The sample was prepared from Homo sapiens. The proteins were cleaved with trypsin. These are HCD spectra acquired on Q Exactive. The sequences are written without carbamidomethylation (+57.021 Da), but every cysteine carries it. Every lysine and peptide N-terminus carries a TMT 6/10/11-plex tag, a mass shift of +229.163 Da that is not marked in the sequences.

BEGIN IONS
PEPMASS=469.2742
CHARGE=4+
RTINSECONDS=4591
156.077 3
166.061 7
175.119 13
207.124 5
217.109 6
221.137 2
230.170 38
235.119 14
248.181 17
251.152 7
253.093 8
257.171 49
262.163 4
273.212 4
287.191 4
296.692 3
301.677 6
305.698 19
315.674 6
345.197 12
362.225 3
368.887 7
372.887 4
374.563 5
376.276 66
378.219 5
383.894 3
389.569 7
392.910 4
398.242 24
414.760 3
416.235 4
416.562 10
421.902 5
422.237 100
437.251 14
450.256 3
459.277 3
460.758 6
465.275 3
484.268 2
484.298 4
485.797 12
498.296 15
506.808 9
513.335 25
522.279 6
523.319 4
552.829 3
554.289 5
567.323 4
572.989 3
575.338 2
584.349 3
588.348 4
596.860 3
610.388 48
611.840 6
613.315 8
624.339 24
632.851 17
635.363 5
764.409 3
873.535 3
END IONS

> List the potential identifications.
DREILRHDPHK - 99%

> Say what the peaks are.
376.28: y1
513.34: y2
257.17: y2++
610.39: y3
305.70: y3++
345.20: b1
251.15: b2++
315.67: b3++
506.81: b6++
575.34: b7++
383.89: b7+++
632.85: b8++
422.24: b8+++
484.27: b2-NH3
613.32: b3-NH3
498.30: b6-NH3++
624.34: b8-NH3++
207.12: internal PH-CO
235.12: internal PH
253.09: internal HD
522.28: internal LRHD
230.17: cleaved tag

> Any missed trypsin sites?
It contains 2, located after R2 and R6.

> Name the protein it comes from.
NADH dehydrogenase [ubiquinone] flavoprotein 1, mitochondrial (NDUFV1, P49821), residues 127 to 137.

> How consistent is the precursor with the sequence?
A theoretical m/z of 469.2745 puts the error at -0.6 ppm.

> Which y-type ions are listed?
y1, y2 and y3.